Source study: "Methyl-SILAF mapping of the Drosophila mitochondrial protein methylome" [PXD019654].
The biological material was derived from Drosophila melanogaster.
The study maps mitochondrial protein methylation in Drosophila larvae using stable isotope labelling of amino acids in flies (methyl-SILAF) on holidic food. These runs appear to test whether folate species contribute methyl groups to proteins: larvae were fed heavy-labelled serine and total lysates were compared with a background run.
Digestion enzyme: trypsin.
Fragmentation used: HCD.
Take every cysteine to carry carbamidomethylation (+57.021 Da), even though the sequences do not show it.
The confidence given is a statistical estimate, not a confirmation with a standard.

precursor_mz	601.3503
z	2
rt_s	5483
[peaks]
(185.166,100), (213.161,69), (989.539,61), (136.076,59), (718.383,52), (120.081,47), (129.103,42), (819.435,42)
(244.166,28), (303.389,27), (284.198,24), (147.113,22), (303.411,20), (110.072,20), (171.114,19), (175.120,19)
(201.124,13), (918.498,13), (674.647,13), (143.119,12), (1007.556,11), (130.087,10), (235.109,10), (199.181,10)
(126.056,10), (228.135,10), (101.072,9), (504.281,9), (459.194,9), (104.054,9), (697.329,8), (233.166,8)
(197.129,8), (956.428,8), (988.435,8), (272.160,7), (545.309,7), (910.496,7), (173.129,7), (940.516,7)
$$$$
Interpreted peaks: 104.054 [imm. M]; 129.103 [y1-H2O]; 130.087 [y1-NH3]; 143.119 [VA-CO internal]; 147.113 [y1]; 171.114 [VA internal]; 173.129 [VT-CO internal]; 185.166 [a2]; 201.124 [VT internal]; 213.161 [b2]; 272.160 [AVT internal]; 284.198 [b3]; 459.194 [TPME internal]; 718.383 [y6]; 819.435 [y7]; 918.498 [y8]; 989.539 [y9]
Likeliest peptide: IVAVTPMETIK 99%
Elemental formula: C54H96N12O16S | Theoretical neutral mass: 1200.6788 Da | Share of listed intensity explained: 59% | Backbone bonds with an ion: 5 of 10 | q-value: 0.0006 | Cleavage: one end was not made by the enzyme | Residues whose order the peaks leave open: I1-V2, P6-I10